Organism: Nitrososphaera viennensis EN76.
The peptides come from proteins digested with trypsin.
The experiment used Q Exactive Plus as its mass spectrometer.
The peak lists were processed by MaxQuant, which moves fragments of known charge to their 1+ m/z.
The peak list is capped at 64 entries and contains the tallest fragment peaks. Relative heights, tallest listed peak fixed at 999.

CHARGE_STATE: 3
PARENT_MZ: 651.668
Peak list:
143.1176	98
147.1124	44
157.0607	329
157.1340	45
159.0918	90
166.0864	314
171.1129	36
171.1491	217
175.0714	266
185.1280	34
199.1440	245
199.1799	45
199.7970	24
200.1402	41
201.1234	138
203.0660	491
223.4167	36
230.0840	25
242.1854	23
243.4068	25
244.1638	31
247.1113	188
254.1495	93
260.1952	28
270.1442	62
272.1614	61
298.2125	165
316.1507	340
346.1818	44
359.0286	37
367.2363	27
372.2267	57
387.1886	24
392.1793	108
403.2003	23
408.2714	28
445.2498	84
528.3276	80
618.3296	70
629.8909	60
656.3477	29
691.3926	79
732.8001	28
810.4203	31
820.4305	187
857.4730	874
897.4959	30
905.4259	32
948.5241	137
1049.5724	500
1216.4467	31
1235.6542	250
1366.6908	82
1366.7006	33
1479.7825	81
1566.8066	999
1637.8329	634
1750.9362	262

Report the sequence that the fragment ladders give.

The 3+ precursor ion, m/z 651.668, has neutral mass 1951.982 Da.

y fragments, read from the C-terminus, starting with one water and one proton (19.018):
y1 147.1124: +128.0946 = K
y3 372.2267: +225.1143 = a gap consistent with P + Q
y4 528.3276: +156.1009 = R
y5 691.3926: +163.0650 = Y
y7 948.5241: +257.1315 = a gap consistent with A + W, or E + K, or R + T
y8 1049.5724: +101.0483 = T
y9 1235.6542: +186.0818 = W
y10 1366.6908: +131.0366 = M
y11 1479.7825: +113.0917 = L/I
y12 1566.8066: +87.0241 = S
y13 1637.8329: +71.0263 = A
y14 1750.9362: +113.1033 = L/I
Difference between MH+ and the last y ion: 202.05 = a gap consistent with D + S

Reading from the N-terminal end, the b series starts at a proton (1.007):
b2 203.0660: +202.0587 = a gap consistent with A + M, or D + S
b3 316.1507: +113.0847 = L/I
b4 387.1886: +71.0379 = A

Reading, N- to C-terminus: [202.0587]LASLMWT[257.1315]YR[225.1143]K (unresolved stretches are given as masses). L is written for L/I.

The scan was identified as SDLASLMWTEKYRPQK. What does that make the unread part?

The gap of 202.0587 is SD, calculated 202.059.
The gap of 257.1315 is EK, calculated 257.138.
The gap of 225.1143 is PQ, calculated 225.111.
The peptide's calculated mass is 1951.983 Da.

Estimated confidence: very strong, 98%
Fragment assignments: 147.11 y1 | 157.13 internal LA-CO | 159.09 immonium W | 175.07 a2 | 185.13 internal LA | 201.12 internal SL | 203.07 b2 | 254.15 internal LAS-H2O | 272.16 internal LAS | 316.15 b3 | 372.23 y3 | 387.19 b4 | 403.20 internal ASLM | 528.33 y4 | 618.33 y9++ | 691.39 y5 | 810.42 y13-H2O++ | 948.52 y7 | 1049.57 y8 | 1235.65 y9 | 1366.69 y10 | 1479.78 y11 | 1566.81 y12 | 1637.83 y13 | 1750.94 y14